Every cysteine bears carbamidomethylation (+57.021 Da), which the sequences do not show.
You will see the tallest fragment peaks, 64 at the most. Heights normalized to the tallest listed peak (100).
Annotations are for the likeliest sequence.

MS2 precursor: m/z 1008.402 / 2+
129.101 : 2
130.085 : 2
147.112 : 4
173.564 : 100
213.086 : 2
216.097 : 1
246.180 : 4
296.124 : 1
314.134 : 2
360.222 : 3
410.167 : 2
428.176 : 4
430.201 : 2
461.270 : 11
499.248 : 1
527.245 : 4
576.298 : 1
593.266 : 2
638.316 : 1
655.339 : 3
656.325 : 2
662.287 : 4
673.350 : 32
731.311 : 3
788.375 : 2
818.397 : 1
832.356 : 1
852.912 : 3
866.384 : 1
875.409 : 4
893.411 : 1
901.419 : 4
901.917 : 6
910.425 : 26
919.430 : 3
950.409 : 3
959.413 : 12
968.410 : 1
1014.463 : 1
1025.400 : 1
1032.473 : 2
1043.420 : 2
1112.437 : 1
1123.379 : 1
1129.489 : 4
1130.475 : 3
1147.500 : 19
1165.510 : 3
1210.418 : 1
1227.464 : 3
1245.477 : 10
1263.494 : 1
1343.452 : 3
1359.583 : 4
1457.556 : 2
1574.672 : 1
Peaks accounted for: [(129.101, "y1-H2O"), (130.085, "y1-NH3"), (147.112, "y1"), (246.180, "y2"), (296.124, "PDT-H2O internal"), (314.134, "PDT internal"), (360.222, "y3"), (428.176, "PDTN internal"), (430.201, "b4"), (461.270, "y4"), (527.245, "PDTNV internal"), (576.298, "y5"), (593.266, "b5"), (655.339, "y6-H2O"), (656.325, "y6-NH3"), (662.287, "b6-H3PO4"), (673.350, "y6"), (788.375, "y7"), (866.384, "y15-H3PO4²⁺"), (875.409, "y8"), (959.413, "precursor-H3PO4²⁺"), (1043.420, "b9-H3PO4"), (1123.379, "b9-H2O"), (1210.418, "b10-H2O"), (1245.477, "b11-H3PO4"), (1343.452, "b11"), (1457.556, "b13-H3PO4")]
Best candidate: DASRYS(+79.97)S(+79.97)TISDPDTNVK 0.80; DASRYS(+79.97)ST(+79.97)ISDPDTNVK 0.10
Observed mass: 2014.789 Da

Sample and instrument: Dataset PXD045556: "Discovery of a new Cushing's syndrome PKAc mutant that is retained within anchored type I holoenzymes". Organisms in this study: Escherichia coli and Homo sapiens. Experimental condition: material: purified recombinant PKA catalytic subunit; genotype: PKAc W196G; method: nano-LC C18, Orbitrap Fusion, HCD DDA.